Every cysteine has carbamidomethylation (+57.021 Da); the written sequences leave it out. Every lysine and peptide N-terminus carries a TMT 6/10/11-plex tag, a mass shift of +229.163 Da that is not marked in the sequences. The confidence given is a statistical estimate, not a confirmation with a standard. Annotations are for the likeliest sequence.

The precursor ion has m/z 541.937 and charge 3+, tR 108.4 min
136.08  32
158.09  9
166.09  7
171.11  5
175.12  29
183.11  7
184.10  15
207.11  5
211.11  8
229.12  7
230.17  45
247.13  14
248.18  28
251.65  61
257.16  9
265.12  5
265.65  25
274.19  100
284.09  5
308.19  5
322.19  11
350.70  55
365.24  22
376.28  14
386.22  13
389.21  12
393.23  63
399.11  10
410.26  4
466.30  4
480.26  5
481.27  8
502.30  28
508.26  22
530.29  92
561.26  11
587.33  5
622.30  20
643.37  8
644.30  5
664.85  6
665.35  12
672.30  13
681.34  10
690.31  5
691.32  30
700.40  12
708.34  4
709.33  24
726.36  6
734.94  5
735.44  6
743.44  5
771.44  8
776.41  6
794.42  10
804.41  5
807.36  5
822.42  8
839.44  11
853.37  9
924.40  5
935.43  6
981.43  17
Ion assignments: 175.12 [y(1) +R] | 274.19 [y(2) +V] | 389.21 [y(3) +D] | 561.26 [y(5) +GD] | 690.31 [y(6) +T(fo)] | 853.37 [y(7) +Y] | 924.40 [y(8) +A] | 981.43 [y(9) +G] | 393.23 [b(1) +Y] | 530.29 [b(2) +H] | 265.65 [b(2)++] | 643.37 [b(3) +L] | 322.19 [b(3)++] | 700.40 [b(4) +G] | 350.70 [b(4)++] | 771.44 [b(5) +A] | 386.22 [b(5)++] | 158.09 [y(1)-NH3] | 257.16 [y(2)-NH3] | 672.30 [y(6)-H2O] | 365.24 [a(1)] | 502.30 [a(2)] | 743.44 [a(5)] | 171.11 [internal-LG] | 136.08 [imm Y] | 230.17 [intact tag]
Putative peptide: YHLGAYT(fo)GDDVR
ID confidence: 90%
Modified residues: formylation on T7 | Molecular formula: C69[13C]4H107N18[15N]O23 | Bond coverage: 10 of 11 | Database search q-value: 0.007 | Precursor neutral mass: 1622.789 Da | Order not shown by the fragments: G8-D9

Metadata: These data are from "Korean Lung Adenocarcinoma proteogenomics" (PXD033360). Sampled organism(s): Homo sapiens. Recorded for this sample: material: lung tissue; clinical group: never-smoker lung adenocarcinoma without EGFR or ALK alteration; extract: tryptic peptides, high-pH reversed-phase fraction, global proteome; fraction: 10. The sample was digested using trypsin. The measurements used Q Exactive as the mass spectrometer and HCD for fragmentation.